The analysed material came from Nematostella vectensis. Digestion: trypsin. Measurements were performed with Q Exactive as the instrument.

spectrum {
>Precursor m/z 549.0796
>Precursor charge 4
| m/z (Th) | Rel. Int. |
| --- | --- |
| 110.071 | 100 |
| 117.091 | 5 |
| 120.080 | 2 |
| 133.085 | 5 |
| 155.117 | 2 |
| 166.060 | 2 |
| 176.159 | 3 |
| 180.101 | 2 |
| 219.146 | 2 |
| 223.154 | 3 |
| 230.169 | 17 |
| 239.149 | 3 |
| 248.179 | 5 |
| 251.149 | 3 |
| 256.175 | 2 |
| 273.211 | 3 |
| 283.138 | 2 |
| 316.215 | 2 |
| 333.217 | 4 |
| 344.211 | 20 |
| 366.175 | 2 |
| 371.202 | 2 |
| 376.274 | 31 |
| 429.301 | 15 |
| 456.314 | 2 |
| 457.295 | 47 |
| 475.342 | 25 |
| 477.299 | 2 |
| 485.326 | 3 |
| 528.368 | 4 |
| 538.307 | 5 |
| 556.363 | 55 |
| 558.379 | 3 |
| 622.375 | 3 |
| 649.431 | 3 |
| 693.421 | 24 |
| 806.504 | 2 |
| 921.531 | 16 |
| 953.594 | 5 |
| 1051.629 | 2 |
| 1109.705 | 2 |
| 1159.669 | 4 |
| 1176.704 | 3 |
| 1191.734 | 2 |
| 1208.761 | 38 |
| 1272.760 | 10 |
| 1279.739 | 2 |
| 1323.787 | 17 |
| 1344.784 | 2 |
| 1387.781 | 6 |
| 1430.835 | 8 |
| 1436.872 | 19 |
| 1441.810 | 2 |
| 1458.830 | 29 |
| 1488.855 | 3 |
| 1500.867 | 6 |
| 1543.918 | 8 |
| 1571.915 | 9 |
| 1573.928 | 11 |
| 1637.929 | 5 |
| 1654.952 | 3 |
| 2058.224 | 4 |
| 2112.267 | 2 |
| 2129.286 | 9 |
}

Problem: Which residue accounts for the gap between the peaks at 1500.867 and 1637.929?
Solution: Peak-to-peak difference 137.062; matches histidine (H), residue mass 137.059.

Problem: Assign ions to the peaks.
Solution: 376.274: y(1) +K(+229.16) | 475.342: y(2) +V | 622.375: y(3) +M(+15.99) | 1272.760: y(9) | 1387.781: y(10) +D | 1500.867: y(11) +L | 1637.929: y(12) +H | 344.211: b(1) +(+229.16)-N | 457.295: b(2) +I | 556.363: b(3) +V | 693.421: b(4) +H | 806.504: b(5) +L | 921.531: b(6) +D | 1176.704: b(8) +VR | 1344.784: b(10) +PA | 1458.830: b(11) +N | 1571.915: b(12) +L | 558.379: y(3)-CH4SO | 953.594: y(7)-CH4SO | 1208.761: y(9)-CH4SO | 1323.787: y(10)-CH4SO | 1436.872: y(11)-CH4SO | 1573.928: y(12)-CH4SO | 1159.669: b(8)-NH3 | 1441.810: b(11)-NH3 | 1654.952: b(13)-CH4SO | 316.215: a(1) | 429.301: a(2) | 528.368: a(3) | 1430.835: a(11) | 1543.918: a(12) | 223.154: internal-HL-CO | 251.149: internal-HL | 256.175: internal-VR | 283.138: internal-PAN | 366.175: internal-HLD | 371.202: internal-DVR | 110.071: immonium H | 230.169: cleaved tag

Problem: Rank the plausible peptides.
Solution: (+229.16)-NIVHLDVRPANLM(+15.99)VK(+229.16)
Probability correct: 99%

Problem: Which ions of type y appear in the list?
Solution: y1, y2, y3, y9, y10, y11 and y12.

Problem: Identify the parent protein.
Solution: Protein kinase domain-containing protein (NEMVEDRAFT_v1g205307, A7S1E1), residues 141 to 155.

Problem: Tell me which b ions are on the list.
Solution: b1, b2, b3, b4, b5, b6, b8, b10, b11 and b12.